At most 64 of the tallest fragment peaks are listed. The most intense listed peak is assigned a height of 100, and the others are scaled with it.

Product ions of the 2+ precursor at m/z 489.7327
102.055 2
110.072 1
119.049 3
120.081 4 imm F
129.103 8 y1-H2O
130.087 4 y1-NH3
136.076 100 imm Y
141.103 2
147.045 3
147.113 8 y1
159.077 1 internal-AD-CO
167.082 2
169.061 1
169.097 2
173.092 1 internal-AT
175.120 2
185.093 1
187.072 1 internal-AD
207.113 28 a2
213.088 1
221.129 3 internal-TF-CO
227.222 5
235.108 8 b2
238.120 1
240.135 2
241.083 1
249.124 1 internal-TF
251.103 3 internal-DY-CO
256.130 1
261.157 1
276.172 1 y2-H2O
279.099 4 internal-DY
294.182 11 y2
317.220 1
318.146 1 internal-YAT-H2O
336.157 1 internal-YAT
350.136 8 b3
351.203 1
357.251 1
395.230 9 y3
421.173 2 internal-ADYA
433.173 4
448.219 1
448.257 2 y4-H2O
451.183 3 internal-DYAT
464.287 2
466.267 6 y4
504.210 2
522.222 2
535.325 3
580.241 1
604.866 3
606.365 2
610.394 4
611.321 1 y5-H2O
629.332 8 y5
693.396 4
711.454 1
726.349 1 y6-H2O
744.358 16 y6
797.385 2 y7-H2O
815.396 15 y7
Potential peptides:
#1 YADYATFK (prob. 99%)
Mass error: +1.4 ppm
Backbone bonds with an ion: 7 of 7
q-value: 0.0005
Source protein: Fgg protein (fgg, Q7ZVG7)
Protein positions: 279-286
Order not shown by the fragments: none

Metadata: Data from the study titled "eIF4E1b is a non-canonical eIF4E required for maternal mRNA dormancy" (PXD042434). Sample origin: Danio rerio. Enzymatic digestion was performed using trypsin. The experiment used HCD for fragmentation.